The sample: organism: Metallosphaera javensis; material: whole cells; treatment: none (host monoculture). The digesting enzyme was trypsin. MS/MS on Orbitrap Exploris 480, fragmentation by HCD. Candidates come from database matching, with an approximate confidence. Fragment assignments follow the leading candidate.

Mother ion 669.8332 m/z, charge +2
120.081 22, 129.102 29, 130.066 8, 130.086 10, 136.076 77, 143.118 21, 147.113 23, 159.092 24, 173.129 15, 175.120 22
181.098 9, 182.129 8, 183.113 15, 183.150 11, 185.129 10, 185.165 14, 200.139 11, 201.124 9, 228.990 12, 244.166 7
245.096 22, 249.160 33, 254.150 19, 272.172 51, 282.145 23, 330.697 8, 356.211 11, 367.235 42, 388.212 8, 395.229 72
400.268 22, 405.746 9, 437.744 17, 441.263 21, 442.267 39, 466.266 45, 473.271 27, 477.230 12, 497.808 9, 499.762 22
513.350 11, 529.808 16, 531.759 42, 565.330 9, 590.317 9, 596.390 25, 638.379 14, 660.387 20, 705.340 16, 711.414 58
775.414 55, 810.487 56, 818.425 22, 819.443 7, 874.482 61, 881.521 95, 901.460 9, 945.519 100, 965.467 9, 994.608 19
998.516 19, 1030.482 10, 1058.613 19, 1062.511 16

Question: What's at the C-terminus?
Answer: The residue is lysine (K).

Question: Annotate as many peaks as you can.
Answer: 136.08 (imm. Y); 531.76 (y9++); 249.16 (a2); 129.10 (y1-H2O); 147.11 (y1); 818.43 (y7); 499.76 (y9-CH4SO++); 998.52 (y9-CH4SO); 705.34 (y6); 1062.51 (y9); 477.23 (y4); 130.09 (y1-NH3); 590.32 (y5); 965.47 (y8); 901.46 (y8-CH4SO)

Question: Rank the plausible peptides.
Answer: YLPM[+15.9949]IDISQDK
Posterior probability: 99%

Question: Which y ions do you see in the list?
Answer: y1, y4, y5, y6, y7, y8 and y9.

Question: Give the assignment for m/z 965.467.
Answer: m/z 965.467 is due to y8, that is, the last 8 residues (MIDISQDK), charge 1+.

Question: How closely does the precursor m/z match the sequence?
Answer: Against the calculated m/z of 669.8341, the error is -1.4 ppm.

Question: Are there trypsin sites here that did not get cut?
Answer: Missed sites: 0.